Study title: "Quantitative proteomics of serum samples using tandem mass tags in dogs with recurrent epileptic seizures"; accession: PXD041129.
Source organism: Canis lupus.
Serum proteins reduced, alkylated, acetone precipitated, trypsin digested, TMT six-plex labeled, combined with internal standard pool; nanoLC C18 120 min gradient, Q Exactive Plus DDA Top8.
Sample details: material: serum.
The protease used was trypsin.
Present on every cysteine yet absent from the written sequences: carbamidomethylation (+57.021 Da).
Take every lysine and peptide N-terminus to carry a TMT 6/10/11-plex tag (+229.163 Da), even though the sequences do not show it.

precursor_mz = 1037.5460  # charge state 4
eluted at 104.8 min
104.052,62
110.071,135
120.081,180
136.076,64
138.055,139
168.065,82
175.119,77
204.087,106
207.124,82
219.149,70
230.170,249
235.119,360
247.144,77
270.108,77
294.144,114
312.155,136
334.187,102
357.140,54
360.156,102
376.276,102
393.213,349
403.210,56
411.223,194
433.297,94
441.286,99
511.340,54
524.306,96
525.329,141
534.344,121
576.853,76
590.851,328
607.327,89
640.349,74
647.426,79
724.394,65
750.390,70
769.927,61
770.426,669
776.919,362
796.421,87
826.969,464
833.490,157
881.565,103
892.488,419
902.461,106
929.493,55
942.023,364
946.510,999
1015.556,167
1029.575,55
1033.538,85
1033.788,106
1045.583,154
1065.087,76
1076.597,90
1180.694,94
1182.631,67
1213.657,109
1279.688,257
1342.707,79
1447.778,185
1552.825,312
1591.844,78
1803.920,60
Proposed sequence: FFKPAMPFDLMVFVTNPDGSPAPHVPVGIQNYR
Assignment confidence: almost certain, 99%
Mass error: -1.9 ppm
Intensity explained: 69%
Backbone bonds with an ion: 19 of 32
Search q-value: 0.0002
Protein's organism: Canis lupus
Peak labels:
imm. M 104.052
imm. H 110.071
imm. F 120.081
imm. Y 136.076
y(1) 175.119
PH-CO internal 207.124
VF-CO internal 219.149
tag ion 230.170
PH internal 235.119
VF internal 247.144
PDG internal 270.108
PHV internal 334.187
PDGS internal 357.140
PFD internal 360.156
PAPH internal 403.210
b(3)++ 441.286
b(2) 524.306
b(5)++ 525.329
b(6)++ 590.851
y(11)++ 640.349
y(13)++ 724.394
y(6) 750.390
b(9)++ 770.426
y(15)++ 796.421
b(10)++ 826.969
b(3) 881.565
b(11)++ 892.488
y(17)++ 902.461
y(8)-NH3 929.493
b(12)++ 942.023
y(8) 946.510
b(13)++ 1015.556
y(9) 1045.583
b(14)++ 1065.087
b(6) 1180.694
y(10) 1182.631
y(11) 1279.688
y(13) 1447.778
y(15) 1591.844
y(17) 1803.920